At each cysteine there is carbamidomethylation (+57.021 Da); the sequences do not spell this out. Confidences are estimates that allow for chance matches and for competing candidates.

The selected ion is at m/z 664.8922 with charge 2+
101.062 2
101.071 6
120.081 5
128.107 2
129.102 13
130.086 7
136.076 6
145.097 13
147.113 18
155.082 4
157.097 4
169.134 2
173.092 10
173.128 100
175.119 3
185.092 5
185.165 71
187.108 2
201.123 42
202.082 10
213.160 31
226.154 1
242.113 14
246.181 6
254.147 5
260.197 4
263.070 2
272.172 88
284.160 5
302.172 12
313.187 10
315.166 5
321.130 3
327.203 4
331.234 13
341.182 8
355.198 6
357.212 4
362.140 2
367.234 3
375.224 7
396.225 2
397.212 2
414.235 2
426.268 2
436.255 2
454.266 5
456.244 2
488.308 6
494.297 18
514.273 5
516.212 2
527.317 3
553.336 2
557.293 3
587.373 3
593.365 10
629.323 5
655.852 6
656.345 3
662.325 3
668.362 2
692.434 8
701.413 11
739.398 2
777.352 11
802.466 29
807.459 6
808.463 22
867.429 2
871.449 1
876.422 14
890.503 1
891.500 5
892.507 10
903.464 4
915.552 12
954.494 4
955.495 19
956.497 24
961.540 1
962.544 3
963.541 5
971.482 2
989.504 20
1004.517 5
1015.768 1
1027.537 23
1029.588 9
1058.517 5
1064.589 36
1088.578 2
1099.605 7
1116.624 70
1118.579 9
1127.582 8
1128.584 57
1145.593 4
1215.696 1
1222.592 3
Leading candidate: LVSNLTNVIEVK [99%]
Mods: none; Monoisotopic mass: 1327.7711 Da; Error: -1.0 ppm; Share of listed intensity explained: 29%; Cleavages seen: 11 of 11; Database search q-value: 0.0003; Precursor neutral mass: 1327.770 Da; Residues the ladder does not order: none
Peak annotations:
| m/z | ion |
|---|---|
| 129.102 | y1-H2O |
| 130.086 | y1-NH3 |
| 147.113 | y1 |
| 185.165 | a2 |
| 213.160 | b2 |
| 246.181 | y2 |
| 315.166 | SNL internal |
| 327.203 | NVI internal |
| 357.212 | y3-H2O |
| 375.224 | y3 |
| 396.225 | b4-H2O |
| 397.212 | b4-NH3 |
| 414.235 | b4 |
| 456.244 | NVIE internal |
| 488.308 | y4 |
| 527.317 | b5 |
| 587.373 | y5 |
| 701.413 | y6 |
| 802.466 | y7 |
| 915.552 | y8 |
| 1029.588 | y9 |
| 1099.605 | y10-NH3 |
| 1116.624 | y10 |
| 1215.696 | y11 |

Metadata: The sample was obtained from Nicotiana benthamiana. Sample details: material: leaf nuclear fractions and isolated Cajal bodies; extract: fluorescence-activated sorted nuclei and particles, crosslink reversed; method: label-free, Orbitrap Exploris 480, top20 HCD; pooled peak list. Enzymatic digestion was performed using trypsin. The software merged each recognised isotope cluster into one peak at charge 1.